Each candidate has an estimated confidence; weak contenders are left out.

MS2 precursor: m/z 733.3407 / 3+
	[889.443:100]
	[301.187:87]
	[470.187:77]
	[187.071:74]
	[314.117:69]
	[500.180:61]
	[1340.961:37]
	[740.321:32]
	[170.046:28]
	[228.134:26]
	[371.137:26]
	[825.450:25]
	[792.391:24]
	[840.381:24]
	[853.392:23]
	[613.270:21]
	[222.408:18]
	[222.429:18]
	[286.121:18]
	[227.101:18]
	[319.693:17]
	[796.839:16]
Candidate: C[Pyro-carbamidomethyl]GLGELNLPENEPGSSIM[Oxidation]PGK (about even)
Measured neutral mass: 2197.000 Da
Assigned peaks:
187.071	internal GE
227.101	internal PE
228.134	internal LN
286.121	a3
301.187	y3
314.117	b3
371.137	b4
470.187	internal PENE
500.180	b5
613.270	b6
792.391	y8
825.450	y9-64
889.443	y9

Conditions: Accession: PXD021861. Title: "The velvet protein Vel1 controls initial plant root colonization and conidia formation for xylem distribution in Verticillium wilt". Species sampled: Verticillium dahliae JR2. Recorded for this sample: strain: JR2; material: mycelium; medium: potato dextrose medium; time: 72 h growth; extract: GFP-Trap affinity pull-down. Digestion of the proteins employed trypsin. Acquisition was done on Q Exactive HF. These are deconvoluted peaks, so an ion of higher charge, the precursor included, can appear at its 1+ m/z.